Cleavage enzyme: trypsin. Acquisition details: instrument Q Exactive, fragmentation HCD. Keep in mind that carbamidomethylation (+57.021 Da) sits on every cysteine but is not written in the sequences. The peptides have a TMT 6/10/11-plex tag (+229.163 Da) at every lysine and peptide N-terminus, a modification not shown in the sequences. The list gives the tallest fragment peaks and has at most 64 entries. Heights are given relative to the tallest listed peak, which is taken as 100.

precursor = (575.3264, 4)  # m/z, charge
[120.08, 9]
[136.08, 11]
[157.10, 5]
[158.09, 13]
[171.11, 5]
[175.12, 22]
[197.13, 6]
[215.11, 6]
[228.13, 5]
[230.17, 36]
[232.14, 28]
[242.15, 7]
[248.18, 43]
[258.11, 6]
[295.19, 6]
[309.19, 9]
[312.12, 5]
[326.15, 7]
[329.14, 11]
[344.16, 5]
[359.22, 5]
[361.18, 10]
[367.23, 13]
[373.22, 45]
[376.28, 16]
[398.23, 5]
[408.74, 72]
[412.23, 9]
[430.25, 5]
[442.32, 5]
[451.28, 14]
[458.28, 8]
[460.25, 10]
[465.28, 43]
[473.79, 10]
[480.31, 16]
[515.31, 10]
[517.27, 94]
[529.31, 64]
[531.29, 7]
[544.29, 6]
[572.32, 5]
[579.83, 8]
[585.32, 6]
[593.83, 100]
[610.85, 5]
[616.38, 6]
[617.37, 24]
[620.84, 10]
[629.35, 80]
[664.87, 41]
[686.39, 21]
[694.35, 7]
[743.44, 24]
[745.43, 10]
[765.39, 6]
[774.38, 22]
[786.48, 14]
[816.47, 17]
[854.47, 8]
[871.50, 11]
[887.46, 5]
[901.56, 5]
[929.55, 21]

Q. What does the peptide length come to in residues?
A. The peptide has 19 residues.

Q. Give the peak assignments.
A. 175.12: y1, 232.14: y2, 361.18: y3, 460.25: y4, 517.27: y5, 743.44: y7, 871.50: y8, 367.23: b1, 480.31: b2, 617.37: b3, 309.19: b3++, 745.43: b4, 373.22: b4++, 816.47: b5, 408.74: b5++, 929.55: b6, 465.28: b6++, 529.31: b7++, 593.83: b8++, 629.35: b9++, 664.87: b10++, 158.09: y1-NH3, 215.11: y2-NH3, 344.16: y3-NH3, 854.47: y8-NH3, 585.32: b8-NH3++, 620.84: b9-NH3++, 901.56: a6, 157.10: int. GV, 171.11: int. AV, 228.13: int. VQ, 242.15: int. LQ, 258.11: int. QE, 329.14: int. QEA, 230.17: cleaved tag

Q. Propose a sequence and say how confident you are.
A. HIHQALQEAAVQLLGVEGR (99%)

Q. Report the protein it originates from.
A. Phenylalanine--tRNA ligase, mitochondrial (FARS2, O95363), residues 432 to 450.

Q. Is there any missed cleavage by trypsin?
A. None were missed.

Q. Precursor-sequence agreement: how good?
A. The theoretical m/z is 575.3275, which gives an error of -1.8 ppm.

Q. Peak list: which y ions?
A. y1, y2, y3, y4, y5, y7 and y8.